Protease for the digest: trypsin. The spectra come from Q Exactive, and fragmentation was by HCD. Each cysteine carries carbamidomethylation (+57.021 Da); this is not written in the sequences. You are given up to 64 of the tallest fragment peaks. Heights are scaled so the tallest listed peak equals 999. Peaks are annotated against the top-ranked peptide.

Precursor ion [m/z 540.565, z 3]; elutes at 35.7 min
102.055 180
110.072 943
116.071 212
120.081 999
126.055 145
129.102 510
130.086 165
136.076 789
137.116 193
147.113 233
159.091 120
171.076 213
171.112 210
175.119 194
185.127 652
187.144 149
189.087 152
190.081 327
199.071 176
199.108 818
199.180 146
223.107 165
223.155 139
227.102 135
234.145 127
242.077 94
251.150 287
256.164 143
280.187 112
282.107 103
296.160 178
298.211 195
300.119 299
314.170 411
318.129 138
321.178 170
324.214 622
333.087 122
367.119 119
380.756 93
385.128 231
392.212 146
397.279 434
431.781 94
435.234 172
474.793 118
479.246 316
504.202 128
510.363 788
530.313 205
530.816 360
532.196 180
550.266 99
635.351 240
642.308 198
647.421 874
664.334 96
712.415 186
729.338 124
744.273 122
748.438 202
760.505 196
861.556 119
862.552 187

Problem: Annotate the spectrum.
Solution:
y(1) +K: 147.113
y(2) +S: 234.145
y(3) +S: 321.178
y(4) +A: 392.212
y(5) +S: 479.246
y(6) +Y: 642.308
y(7) +S: 729.338
b(3) +CSH: 385.128
b(4) +F: 532.196
b(6) +PD: 744.273
y(1)-18: 129.102
y(1)-17: 130.086
b(3)-18: 367.119
a(4): 504.202
imm. H: 110.072
imm. F: 120.081
imm. Y: 136.076

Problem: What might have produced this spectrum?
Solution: CSHFPDFSYSASSK (confidence 99%)

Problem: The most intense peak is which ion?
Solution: m/z: 120.081 | Ion: imm. F | Description: the immonium ion of phenylalanine

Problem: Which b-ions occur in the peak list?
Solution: b3, b4 and b6.

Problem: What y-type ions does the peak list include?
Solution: y1, y2, y3, y4, y5, y6 and y7.